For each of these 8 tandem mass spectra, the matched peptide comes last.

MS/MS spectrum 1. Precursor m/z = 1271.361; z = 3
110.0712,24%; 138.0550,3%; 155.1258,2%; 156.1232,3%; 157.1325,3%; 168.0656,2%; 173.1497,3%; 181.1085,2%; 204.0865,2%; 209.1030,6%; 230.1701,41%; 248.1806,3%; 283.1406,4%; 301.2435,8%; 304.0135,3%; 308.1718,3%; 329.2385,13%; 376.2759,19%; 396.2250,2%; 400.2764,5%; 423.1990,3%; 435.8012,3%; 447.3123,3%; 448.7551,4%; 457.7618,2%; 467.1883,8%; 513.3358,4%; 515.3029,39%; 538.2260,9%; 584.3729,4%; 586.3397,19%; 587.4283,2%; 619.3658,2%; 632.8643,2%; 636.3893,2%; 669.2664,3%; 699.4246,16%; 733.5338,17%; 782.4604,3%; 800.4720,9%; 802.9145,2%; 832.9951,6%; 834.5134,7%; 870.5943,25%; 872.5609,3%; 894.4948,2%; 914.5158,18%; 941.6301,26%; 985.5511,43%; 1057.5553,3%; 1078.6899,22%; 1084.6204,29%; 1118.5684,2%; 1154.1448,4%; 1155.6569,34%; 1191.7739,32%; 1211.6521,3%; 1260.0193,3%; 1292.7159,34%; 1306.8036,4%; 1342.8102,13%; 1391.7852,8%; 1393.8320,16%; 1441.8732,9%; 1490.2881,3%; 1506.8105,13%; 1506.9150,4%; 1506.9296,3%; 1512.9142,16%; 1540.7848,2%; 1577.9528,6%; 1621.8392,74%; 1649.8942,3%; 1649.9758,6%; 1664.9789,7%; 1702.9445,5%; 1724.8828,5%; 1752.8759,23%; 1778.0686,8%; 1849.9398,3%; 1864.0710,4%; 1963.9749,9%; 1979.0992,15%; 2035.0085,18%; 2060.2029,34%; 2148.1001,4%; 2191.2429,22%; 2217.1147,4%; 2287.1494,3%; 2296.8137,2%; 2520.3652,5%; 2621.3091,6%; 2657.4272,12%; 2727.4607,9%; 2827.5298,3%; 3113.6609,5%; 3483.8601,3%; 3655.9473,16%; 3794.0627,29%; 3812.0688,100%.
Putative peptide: (+229.16)-K(+229.16)VADALTNAVAHVDDMPNALSALSDLHAHK(+229.16) (90%)
Source protein: Hemoglobin subunit alpha (HBA1, P69905)
Observed mass: 3811.061 Da
Residues the ladder does not order: V2-D4, A5-N8, V13-D14, P17-D25, L26-H27
Fragment ions: Imm-H 110.07; tag ion 230.17; y1 376.28; y2 513.34; y3 584.37; b1 587.43; b8^2 636.39; y5 834.51; b4 872.56; b9 1342.81; b10 1441.87; b11 1512.91; b12 1649.98; y14 1702.94; b14 1864.07; b15 1979.10; precursor 3812.07

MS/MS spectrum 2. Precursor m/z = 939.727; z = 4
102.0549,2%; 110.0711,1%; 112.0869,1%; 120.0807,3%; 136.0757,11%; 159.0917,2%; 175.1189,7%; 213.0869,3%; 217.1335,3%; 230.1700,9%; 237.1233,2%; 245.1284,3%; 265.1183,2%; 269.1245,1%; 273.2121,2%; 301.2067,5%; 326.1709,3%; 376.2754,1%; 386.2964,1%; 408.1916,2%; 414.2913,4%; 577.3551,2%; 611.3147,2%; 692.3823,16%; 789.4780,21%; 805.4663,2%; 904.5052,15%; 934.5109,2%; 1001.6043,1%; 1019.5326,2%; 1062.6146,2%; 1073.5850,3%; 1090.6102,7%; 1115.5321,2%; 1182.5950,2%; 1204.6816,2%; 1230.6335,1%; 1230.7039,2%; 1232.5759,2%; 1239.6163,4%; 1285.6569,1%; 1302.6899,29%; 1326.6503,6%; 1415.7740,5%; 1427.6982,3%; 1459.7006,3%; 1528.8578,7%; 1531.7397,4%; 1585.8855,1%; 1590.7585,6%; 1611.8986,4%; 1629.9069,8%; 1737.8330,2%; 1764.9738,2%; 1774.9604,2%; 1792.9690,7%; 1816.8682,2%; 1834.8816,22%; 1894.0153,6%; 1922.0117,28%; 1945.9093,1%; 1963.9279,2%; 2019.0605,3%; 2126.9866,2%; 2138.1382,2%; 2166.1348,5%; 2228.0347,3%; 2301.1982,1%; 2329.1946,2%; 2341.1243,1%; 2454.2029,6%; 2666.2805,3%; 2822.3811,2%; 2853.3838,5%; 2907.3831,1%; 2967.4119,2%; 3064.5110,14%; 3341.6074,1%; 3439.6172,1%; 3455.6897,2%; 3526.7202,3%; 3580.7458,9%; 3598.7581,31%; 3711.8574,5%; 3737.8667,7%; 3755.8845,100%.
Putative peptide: (+229.16)-AIYDIERPDLITYEPFYTSGYDDK(+229.16)QER (99%)
Source protein: Actin-binding LIM protein 1 (ABLIM1, O14639)
Observed mass: 3754.879 Da
Residues the ladder does not order: P8-D9, K24-E26
Fragment ions: Imm-E 102.05; Imm-R-NH3 112.09; Imm-F 120.08; Imm-Y 136.08; y1 175.12; internal PD 213.09; internal PF-CO 217.13; tag ion 230.17; internal TY-CO 237.12; internal PF 245.13; internal TY 265.12; a1 273.21; b1 301.21; internal PDL 326.17; a2 386.30; internal PFY 408.19; b2 414.29; b3 577.36; b4 692.38; y4 789.48; b5 805.47; y5 904.51; b6 934.51; y6 1019.53; a7 1062.61; b7-NH3 1073.59; b7 1090.61; y7 1182.60; y8 1239.62; b9-NH3 1285.66; b9 1302.69; y9 1326.65; b10 1415.77; y10 1427.70; b11 1528.86; y11 1590.76; b12-H2O 1611.90; b12 1629.91; y12 1737.83; a13 1764.97; b13-H2O 1774.96; b13 1792.97; y13-H2O 1816.87; y13 1834.88; a14 1894.02; b14 1922.01; y14-H2O 1945.91; y14 1963.93; b15 2019.06; y15 2126.99; a16 2138.14; b16 2166.13; y16 2228.03; a17 2301.20; b17 2329.19; y17 2341.12; y18 2454.20; y20 2666.28; y21 2822.38; b23 2967.41; y23 3064.51; y26 3455.69; precursor 3755.88

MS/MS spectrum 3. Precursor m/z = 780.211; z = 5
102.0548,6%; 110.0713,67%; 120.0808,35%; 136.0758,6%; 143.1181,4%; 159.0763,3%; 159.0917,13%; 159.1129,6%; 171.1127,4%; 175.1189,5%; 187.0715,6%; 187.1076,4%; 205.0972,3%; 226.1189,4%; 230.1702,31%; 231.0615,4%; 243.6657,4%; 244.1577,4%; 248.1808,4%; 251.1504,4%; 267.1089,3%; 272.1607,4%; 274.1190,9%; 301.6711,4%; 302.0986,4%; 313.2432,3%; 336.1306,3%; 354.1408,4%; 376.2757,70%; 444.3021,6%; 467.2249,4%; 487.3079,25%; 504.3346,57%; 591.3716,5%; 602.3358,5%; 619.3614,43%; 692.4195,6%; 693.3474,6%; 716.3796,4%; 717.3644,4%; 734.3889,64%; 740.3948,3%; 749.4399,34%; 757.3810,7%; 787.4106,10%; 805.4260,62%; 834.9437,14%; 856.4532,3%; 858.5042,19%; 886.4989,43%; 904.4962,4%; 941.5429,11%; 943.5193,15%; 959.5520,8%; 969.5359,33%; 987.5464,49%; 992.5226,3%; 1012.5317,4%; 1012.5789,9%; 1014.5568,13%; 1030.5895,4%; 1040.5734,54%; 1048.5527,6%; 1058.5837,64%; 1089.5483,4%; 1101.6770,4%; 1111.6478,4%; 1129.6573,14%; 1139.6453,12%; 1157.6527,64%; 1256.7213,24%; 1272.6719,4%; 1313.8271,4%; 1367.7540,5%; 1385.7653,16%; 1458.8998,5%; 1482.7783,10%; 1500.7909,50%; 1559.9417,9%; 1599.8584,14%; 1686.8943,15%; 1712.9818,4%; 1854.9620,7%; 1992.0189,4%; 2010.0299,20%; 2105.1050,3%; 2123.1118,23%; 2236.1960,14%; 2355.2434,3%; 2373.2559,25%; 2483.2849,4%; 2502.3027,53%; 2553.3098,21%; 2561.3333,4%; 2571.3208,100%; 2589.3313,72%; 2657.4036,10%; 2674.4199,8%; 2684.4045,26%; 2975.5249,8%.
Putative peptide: (+229.16)-TIFTGHTAVVEDVSWHLLHESLFGSVADDQK(+229.16) (99%)
Source protein: Histone-binding protein RBBP4 (RBBP4, Q09028)
Observed mass: 3896.019 Da
Residues the ladder does not order: T1-I2, W15-H16, L22-F23, G24-S25
Fragment ions: Imm-E 102.05; Imm-H 110.07; Imm-F 120.08; internal AV-CO 143.12; internal TG 159.08; Imm-W 159.09; internal VS-CO 159.11; internal AV 171.11; internal AD 187.07; internal VS 187.11; internal FG 205.10; tag ion 230.17; internal DD 231.06; y2-NH3^2 244.16; internal HL 251.15; internal HE 267.11; internal TAV 272.16; internal SW 274.12; y3-NH3^2 301.67; internal ADD 302.10; internal HES-H2O 336.13; internal HES 354.14; y1 376.28; b2 444.30; internal LHES 467.22; y2-NH3 487.31; y2 504.33; b3 591.37; y3-NH3 602.34; y3 619.36; b4 692.42; y4-H2O 716.38; y4-NH3 717.36; y4 734.39; b5 749.44; y5-H2O 787.41; y5 805.43; b14-H2O^2 834.94; a6 858.50; b6 886.50; y6 904.50; a7 959.55; b7-H2O 969.54; b7 987.55; a8 1030.59; b8-H2O 1040.57; y8 1048.55; b8 1058.58; a9 1129.66; b9-H2O 1139.65; b9 1157.65; b10 1256.72; b11-H2O 1367.75; b11 1385.77; b12-H2O 1482.78; b12 1500.79; b13 1599.86; b14 1686.89; b15-H2O 1854.96; b16-H2O 1992.02; b16 2010.03; b17-H2O 2105.11; b17 2123.11; b18 2236.20; b19-H2O 2355.24; b19 2373.26; b20 2502.30; a21 2561.33; b21-H2O 2571.32; b21 2589.33; b22-H2O 2684.40; b25-H2O 2975.52

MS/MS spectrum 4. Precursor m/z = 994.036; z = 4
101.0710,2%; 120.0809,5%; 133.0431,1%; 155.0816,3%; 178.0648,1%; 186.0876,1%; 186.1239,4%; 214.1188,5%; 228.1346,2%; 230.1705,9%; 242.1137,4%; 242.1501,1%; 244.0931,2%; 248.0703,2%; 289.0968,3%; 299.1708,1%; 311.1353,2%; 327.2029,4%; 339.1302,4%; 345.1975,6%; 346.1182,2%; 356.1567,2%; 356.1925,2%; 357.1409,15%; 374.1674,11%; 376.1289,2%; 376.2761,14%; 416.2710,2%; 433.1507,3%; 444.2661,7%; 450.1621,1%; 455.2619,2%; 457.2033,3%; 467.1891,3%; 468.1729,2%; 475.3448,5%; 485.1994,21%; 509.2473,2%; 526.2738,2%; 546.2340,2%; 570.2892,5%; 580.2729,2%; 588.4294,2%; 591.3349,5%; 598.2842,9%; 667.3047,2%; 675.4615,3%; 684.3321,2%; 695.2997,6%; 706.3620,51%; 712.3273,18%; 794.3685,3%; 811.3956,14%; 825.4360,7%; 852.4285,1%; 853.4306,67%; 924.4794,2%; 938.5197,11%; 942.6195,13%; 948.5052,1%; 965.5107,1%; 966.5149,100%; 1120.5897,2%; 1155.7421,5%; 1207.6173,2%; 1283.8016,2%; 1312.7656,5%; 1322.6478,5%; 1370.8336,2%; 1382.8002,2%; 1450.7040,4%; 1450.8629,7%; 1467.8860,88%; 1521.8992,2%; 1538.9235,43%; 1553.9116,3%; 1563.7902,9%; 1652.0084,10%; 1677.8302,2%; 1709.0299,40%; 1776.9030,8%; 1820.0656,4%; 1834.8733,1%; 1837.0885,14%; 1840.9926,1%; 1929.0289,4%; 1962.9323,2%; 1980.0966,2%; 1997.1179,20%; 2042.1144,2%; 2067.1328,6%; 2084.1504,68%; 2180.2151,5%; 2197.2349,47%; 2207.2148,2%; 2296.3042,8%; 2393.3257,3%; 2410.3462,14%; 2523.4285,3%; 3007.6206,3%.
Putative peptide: (+229.16)-DVFDFIPGSDQLNVISC(+57.02)QGLAPSQGRPGLSLVK(+229.16) (99%)
Source protein: Collagen alpha-1(VI) chain (COL6A1, P12109)
Observed mass: 3972.115 Da
Residues the ladder does not order: P7-G8, G25-R26, P27-L29
Fragment ions: Imm-Q 101.07; Imm-F 120.08; Imm-C(cam) 133.04; internal PG 155.08; internal QG 186.09; internal NV-CO 186.12; internal NV 214.12; internal LN 228.13; tag ion 230.17; internal PGS 242.11; internal QL 242.15; internal DQ 244.09; internal SC(+57.02) 248.07; internal C(+57.02)Q 289.10; internal QGL 299.17; internal LNV 327.20; b1 345.20; internal C(+57.02)QG 346.12; internal QLN 356.19; internal PGSD 357.14; internal SC(+57.02)Q 376.13; y1 376.28; a2 416.27; internal SC(+57.02)QG 433.15; b2 444.27; internal QLNV 455.26; y2 475.34; internal PGSDQ 485.20; internal PSQGR 526.27; y3 588.43; b3 591.33; internal PGSDQL 598.28; y4 675.46; b4 706.36; a5 825.44; b5 853.43; a6 938.52; y7 942.62; b6-H2O 948.51; b6 966.51; b8 1120.59; y9 1155.74; b9 1207.62; y10 1283.80; b10 1322.65; y11 1370.83; b11 1450.70; y12-NH3 1450.86; y12 1467.89; y13-NH3 1521.90; y13 1538.92; b12 1563.79; y14 1652.01; b13 1677.83; y15 1709.03; b14 1776.90; y16-NH3 1820.07; y16 1837.09; y17-NH3 1980.10; y17 1997.12; y18-NH3 2067.13; y18 2084.15; y19-NH3 2180.22; y19 2197.23; y20 2296.30; y21-NH3 2393.33; y21 2410.35; y22 2523.43; y27 3007.62

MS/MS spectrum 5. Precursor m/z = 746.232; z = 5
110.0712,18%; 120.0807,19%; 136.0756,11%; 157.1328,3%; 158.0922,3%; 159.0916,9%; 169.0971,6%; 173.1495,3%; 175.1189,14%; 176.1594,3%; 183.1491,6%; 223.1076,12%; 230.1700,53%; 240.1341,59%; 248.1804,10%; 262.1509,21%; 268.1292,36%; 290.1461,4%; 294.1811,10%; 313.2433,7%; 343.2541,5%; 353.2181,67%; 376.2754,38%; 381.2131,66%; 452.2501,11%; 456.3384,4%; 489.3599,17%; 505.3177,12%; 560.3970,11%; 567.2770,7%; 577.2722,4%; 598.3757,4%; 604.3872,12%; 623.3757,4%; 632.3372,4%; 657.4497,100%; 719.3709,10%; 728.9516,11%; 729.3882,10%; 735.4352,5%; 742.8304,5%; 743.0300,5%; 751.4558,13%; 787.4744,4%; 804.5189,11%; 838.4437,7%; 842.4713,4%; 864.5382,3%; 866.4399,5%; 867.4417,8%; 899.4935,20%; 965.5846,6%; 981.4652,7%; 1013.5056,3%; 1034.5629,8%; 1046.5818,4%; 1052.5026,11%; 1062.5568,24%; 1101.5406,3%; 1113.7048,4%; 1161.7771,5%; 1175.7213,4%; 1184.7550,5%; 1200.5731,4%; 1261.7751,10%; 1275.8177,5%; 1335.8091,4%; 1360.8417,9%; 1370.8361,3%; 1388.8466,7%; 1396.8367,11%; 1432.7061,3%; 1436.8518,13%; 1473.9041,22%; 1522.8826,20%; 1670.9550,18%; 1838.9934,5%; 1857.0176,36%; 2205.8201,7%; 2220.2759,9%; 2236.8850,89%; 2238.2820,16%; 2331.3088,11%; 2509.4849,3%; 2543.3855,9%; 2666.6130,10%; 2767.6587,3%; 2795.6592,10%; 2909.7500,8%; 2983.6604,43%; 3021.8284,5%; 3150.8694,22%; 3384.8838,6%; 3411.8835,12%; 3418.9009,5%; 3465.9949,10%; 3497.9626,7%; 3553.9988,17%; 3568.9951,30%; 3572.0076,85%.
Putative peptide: (+229.16)-LLWANK(+229.16)PDK(+229.16)LQQAK(+229.16)DEILEWESR (90%)
Source protein: Sorting nexin-1 (SNX1, Q13596)
Observed mass: 3726.124 Da
Residues the ladder does not order: W3-K6, P7-D8, K9-D15, W20-E21
Fragment ions: y1-NH3 158.09; Imm-W 159.09; y1 175.12; tag ion 230.17; y2 262.15; b1 343.25; b2 456.34; y4 577.27; precursor-NH3^5 742.83; precursor-NH3^5 isotope 743.03; b6 1184.76; b8 1396.84; y15 2331.31; y17 2543.39; b15 2666.61; a16 2767.66; b16 2795.66; b18 3021.83; b19 3150.87; y22 3384.88; b21 3465.99

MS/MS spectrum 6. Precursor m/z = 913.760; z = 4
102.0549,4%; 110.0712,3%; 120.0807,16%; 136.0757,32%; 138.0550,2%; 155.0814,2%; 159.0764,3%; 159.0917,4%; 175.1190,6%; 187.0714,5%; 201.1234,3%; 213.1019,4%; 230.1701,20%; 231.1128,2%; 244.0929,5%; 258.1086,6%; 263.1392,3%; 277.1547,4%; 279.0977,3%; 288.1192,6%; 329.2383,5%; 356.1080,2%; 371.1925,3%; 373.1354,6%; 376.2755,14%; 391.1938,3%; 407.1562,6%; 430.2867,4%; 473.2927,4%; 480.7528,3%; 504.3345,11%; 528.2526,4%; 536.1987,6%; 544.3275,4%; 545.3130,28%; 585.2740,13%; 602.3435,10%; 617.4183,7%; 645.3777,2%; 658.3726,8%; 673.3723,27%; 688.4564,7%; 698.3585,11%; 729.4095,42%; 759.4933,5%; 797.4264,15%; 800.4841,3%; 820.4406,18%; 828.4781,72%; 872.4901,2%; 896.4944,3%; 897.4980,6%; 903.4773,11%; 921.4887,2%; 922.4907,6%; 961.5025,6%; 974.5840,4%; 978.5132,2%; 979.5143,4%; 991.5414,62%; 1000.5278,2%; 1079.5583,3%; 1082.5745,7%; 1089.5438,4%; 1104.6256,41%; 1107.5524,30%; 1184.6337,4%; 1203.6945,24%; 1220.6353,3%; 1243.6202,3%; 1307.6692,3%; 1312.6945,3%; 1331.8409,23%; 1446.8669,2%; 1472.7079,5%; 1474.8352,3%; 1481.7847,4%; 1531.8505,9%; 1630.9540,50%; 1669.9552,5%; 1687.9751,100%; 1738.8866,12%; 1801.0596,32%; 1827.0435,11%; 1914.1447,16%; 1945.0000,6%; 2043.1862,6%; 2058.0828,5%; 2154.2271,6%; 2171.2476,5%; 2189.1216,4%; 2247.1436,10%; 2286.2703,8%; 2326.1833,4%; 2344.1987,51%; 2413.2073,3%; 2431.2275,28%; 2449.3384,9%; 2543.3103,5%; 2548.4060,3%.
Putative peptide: (+229.16)-GSVAGGAVYLVYDQELLGPSDK(+229.16)SQAALQK(+229.16) (99%)
Source protein: MICOS complex subunit MIC13 (MICOS13, Q5XKP0)
Observed mass: 3651.011 Da
Residues the ladder does not order: G1-V3, P19-S20, S23-Q24
Fragment ions: Imm-E 102.05; Imm-Y 136.08; internal GP 155.08; tag ion 230.17; internal DQ 244.09; internal QE 258.11; internal VY 263.14; internal YL 277.15; internal YD 279.10; internal QEL 371.19; internal DQE 373.14; y1 376.28; internal YDQ 407.16; b3 473.29; y2 504.33; internal YDQE 536.20; b4 544.33; y3 617.42; b6 658.37; y4 688.46; b7 729.41; y5 759.49; a8 800.48; b8 828.48; y7 974.58; b9 991.54; b10 1104.63; b11 1203.69; y8 1331.84; y9 1446.87; b13 1481.78; y11 1630.95; y12-H2O 1669.96; y12 1687.98; b15 1738.89; y13 1801.06; y14 1914.14; y15 2043.19; y16-NH3 2154.23; y16 2171.25; b20-NH3 2189.12; y17 2286.27; y18 2449.34; y19 2548.41

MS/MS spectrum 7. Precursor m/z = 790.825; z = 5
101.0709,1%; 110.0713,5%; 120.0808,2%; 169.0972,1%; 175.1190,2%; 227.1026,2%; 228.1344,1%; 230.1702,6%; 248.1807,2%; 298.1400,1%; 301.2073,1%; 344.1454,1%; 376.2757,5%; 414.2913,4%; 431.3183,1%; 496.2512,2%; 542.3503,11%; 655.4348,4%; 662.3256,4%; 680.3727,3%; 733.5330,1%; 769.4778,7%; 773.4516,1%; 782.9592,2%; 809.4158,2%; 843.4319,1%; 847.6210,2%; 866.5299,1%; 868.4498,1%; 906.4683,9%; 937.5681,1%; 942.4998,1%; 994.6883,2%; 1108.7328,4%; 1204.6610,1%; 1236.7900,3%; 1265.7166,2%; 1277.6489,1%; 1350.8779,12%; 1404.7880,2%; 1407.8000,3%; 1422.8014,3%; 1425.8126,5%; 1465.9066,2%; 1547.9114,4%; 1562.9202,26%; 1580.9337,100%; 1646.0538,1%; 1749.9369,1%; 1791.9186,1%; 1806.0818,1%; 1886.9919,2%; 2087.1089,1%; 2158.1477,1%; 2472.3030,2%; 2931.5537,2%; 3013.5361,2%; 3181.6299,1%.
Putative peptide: (+229.16)-AIQINPAFADAHSNLASIHK(+229.16)DSGNIPEAIASYR (99%)
Source protein: UDP-N-acetylglucosamine--peptide N-acetylglucosaminyltransferase 110 kDa subunit (OGT, O15294)
Observed mass: 3949.089 Da
Residues the ladder does not order: F8-H12, S13-L15, S17-I18, K20-D21, S22-N24, A28-I29, A30-Y32
Fragment ions: Imm-Q 101.07; Imm-H 110.07; Imm-F 120.08; y1 175.12; tag ion 230.17; internal PEA 298.14; b1 301.21; b2 414.29; y4 496.25; b3 542.35; b4 655.43; y6 680.37; b5 769.48; y7 809.42; b6 866.53; y8 906.47; b7 937.57; y12 1277.65; y14 1749.94; y15 1886.99; y17 2087.11; y18 2158.15; y21 2472.30; b24 2931.55; y26 3013.54; y28 3181.63

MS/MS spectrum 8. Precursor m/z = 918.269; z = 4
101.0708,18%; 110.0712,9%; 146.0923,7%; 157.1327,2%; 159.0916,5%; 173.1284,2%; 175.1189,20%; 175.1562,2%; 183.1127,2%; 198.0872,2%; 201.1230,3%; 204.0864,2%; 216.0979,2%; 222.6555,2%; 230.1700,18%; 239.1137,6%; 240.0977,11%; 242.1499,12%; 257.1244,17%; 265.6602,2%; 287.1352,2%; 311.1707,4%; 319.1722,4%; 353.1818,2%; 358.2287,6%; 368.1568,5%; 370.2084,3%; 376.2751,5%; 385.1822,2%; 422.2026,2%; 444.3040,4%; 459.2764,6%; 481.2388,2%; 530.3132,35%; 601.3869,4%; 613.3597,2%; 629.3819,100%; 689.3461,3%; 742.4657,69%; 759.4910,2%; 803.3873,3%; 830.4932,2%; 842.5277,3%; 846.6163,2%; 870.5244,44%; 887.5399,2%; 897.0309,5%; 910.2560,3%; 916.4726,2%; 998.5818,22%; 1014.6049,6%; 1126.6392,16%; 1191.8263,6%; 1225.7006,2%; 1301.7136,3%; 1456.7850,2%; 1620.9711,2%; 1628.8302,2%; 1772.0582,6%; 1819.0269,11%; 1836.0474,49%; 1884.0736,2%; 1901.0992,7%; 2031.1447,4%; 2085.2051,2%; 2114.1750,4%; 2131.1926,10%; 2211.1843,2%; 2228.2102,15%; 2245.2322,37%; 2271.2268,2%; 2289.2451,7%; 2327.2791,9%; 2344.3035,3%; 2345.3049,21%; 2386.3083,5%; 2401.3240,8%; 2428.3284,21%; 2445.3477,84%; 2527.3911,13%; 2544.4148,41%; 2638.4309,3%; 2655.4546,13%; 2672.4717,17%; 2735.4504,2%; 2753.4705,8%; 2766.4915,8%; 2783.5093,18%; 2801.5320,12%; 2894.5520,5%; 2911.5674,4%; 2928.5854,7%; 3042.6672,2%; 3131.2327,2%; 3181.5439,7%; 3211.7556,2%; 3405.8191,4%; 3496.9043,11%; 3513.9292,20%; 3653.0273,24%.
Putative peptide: (+229.16)-QTAVLQQQVTVNTEELK(+229.16)GTEVQLTELRR (99%)
Source protein: Keratin, type I cytoskeletal 20 (KRT20, P35900)
Observed mass: 3669.047 Da
Residues the ladder does not order: T13-E14, L16-K17, G18-T19, V21-E25, L26-R27
Fragment ions: Imm-Q 101.07; internal VT-CO 173.13; y1 175.12; internal VT-H2O 183.11; internal NT-H2O 198.09; internal VT 201.12; internal NT 216.10; y3^2 222.66; tag ion 230.17; internal LQ 242.15; internal QQ 257.12; b1 358.23; internal LQQ 370.21; internal QQQ 385.18; y3 444.30; b2 459.28; b3 530.31; a4 601.39; b4 629.38; b5 742.47; a6 842.53; b6 870.52; b7 998.58; y8 1014.60; b8 1126.64; b9 1225.70; y11 1301.71; y13 1772.06; y14-NH3 1884.07; y14 1901.10; y16-NH3 2114.18; y16 2131.19; y17-NH3 2228.21; y17 2245.23; y18-NH3 2327.28; y18 2344.30; y19-NH3 2428.33; y19 2445.35; b19 2527.39; y20 2544.41; b20-H2O 2638.43; y21-NH3 2655.45; y21 2672.47; y22-NH3 2783.51; y23-NH3 2911.57; y23 2928.59; y26 3211.76

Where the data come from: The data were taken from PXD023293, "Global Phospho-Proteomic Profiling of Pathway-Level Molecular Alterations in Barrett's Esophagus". Derived from Homo sapiens. Peptides were generated by digestion with trypsin. Instrument used: Q Exactive HF-X. Note that fragments of known charge are reported as if singly charged.